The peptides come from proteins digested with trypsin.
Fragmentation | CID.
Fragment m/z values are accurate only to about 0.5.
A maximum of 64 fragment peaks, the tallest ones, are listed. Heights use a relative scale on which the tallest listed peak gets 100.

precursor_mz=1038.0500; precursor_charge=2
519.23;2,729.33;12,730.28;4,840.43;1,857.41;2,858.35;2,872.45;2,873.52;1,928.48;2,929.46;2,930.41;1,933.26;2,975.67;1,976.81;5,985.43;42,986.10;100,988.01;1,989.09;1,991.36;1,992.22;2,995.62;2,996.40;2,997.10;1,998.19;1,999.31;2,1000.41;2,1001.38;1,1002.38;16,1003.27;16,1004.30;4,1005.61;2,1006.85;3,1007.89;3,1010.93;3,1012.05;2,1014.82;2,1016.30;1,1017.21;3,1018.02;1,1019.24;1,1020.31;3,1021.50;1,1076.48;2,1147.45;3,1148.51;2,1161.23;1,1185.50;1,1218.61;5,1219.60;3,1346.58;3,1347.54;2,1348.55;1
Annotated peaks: y7+ 729.33, y8+ 857.41, b10+ 1076.48, b11+ 1147.45, b12+ 1218.61, b13+ 1346.58, y7+ isotope 730.28, b11+ isotope 1148.51, b12+ isotope 1219.60, b13+ isotope 1347.54
Peptide call: [Carbamidomethyl]-AYAVILTTGEAAQPSADVLK
Confidence in the match: very low
Could also be: none found